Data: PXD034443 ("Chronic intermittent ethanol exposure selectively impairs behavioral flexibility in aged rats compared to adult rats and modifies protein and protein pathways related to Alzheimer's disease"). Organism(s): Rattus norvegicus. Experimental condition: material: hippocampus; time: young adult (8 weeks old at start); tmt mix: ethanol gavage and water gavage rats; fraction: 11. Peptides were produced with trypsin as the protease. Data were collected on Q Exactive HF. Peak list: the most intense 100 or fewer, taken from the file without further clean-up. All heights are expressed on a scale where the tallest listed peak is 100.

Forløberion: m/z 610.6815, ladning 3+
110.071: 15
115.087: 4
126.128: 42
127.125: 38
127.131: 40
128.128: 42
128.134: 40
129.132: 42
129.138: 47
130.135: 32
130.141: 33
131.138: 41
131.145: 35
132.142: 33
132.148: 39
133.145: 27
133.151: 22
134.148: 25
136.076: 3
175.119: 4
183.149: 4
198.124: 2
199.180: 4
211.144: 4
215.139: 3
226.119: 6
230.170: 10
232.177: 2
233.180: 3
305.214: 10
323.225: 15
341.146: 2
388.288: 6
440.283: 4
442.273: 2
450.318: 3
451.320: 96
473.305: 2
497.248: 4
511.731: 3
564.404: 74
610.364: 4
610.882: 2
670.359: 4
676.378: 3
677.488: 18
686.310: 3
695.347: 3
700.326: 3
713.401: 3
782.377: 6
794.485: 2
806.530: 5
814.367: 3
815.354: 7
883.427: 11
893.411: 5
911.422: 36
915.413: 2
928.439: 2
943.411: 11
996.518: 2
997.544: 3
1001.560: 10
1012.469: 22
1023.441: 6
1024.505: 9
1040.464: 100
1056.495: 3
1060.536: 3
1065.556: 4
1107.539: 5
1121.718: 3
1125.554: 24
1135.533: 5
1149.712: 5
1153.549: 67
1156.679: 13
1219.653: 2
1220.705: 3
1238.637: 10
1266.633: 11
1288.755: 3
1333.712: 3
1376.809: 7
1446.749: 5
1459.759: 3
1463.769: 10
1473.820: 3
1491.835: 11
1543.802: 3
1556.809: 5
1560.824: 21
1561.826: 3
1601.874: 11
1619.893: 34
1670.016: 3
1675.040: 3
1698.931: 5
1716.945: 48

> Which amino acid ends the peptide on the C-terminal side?
It is lysine (K).

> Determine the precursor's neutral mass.
1829.023 Da [(m/z − 1.00728) × 3].

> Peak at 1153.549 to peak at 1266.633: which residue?
It works out to 113.084, which fits leucine or isoleucine (L/I) (residue mass 113.084).

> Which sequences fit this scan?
{"IPQDRPTSEELLK[+304.2071]": "high"}

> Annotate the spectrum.
451.320  y1
564.404  y2
1153.549  b10
1716.945  y12
129.138  reporter
129.132  reporter
128.128  reporter
126.128  reporter
131.138  reporter
127.131  reporter
128.134  reporter
132.148  reporter
127.125  reporter
131.145  reporter
1619.893  y11
130.141  reporter
132.142  reporter
130.135  reporter
133.145  reporter
134.148  reporter
1125.554  a10
133.151  reporter
677.488  y3
1601.874  y11-H2O
1491.835  y10
1266.633  b11
1238.637  a11
305.214  intact tag
1024.505  b9
1376.809  y9
226.119  int PQ
806.530  y4
1135.533  b10-H2O
1698.931  y12-H2O
497.248  int PQDR
183.149  a2
211.144  b2
1220.705  y8
1473.820  y10-H2O
695.347  int PQDRPT
341.146  int PQD
996.518  a9
198.124  int PQ-CO

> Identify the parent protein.
Serine/threonine-protein kinase TAO1 (Taok1, O88664), residues 265 to 277.